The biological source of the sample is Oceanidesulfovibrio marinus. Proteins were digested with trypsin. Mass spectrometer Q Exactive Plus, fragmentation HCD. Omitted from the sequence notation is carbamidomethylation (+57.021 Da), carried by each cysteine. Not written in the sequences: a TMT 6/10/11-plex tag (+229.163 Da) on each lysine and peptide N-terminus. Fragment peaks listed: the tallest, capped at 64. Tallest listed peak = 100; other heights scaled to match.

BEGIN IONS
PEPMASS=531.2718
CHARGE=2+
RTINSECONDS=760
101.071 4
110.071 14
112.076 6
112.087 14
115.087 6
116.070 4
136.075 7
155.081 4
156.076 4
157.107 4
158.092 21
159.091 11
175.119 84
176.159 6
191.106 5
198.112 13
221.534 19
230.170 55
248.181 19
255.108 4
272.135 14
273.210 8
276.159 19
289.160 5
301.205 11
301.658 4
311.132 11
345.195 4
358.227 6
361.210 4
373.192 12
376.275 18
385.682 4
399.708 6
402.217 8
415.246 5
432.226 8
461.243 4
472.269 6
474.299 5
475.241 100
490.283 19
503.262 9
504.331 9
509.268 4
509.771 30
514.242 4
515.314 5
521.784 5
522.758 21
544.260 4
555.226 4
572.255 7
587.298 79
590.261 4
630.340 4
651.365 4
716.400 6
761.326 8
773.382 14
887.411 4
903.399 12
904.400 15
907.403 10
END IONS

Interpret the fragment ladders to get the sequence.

The precursor m/z of 531.2718 at charge 2+ translates to a neutral mass of 1060.529 Da.

y ladder, starting at 19.018 for water plus a proton, read from the C-terminus:
y1 175.119: +156.101 = R
y2 289.160: +114.041 = N
y3 475.241: +186.081 = W
y4 590.261: +115.020 = possibly D
y ion 761.326: +171.065 = a mass that would fit G + N
MH+ minus the last y ion: 300.21 = A with the terminal +229.16

b series (read from the N-terminus; start 1.007, a proton):
b1 301.205: +300.198 = A with the terminal +229.16
b2 358.227: +57.022 = G
b3 415.246: +57.019 = G
b4 472.269: +57.023 = G
b5 587.298: +115.029 = possibly D
b6 773.382: +186.084 = W
b7 887.411: +114.029 = N
Final b -> MH+ less water: 156.11 = R

The steps fix AGGG(115.029 Da)WNR, where a mass stands for residues that they leave open.

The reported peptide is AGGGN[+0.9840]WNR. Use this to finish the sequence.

115.029: N[+0.9840], 115.027 by calculation
The whole peptide comes to 1060.525 Da, against 1060.529 measured.

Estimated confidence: 99%
Ion assignments: y3 at 475.241; y1 at 175.119; b5 at 587.298; whole tag at 230.170; precursor-NH3++ at 522.758; y1-NH3 at 158.092; y2-NH3 at 272.135; imm R-NH3 at 112.087; b6 at 773.382; imm W at 159.091; b1 at 301.205; a1 at 273.210; y7 at 761.326; y4-H2O at 572.255; b4 at 472.269; b2 at 358.227; y2 at 289.160; b3 at 415.246; y1-H2O at 157.107; b7 at 887.411; y4 at 590.261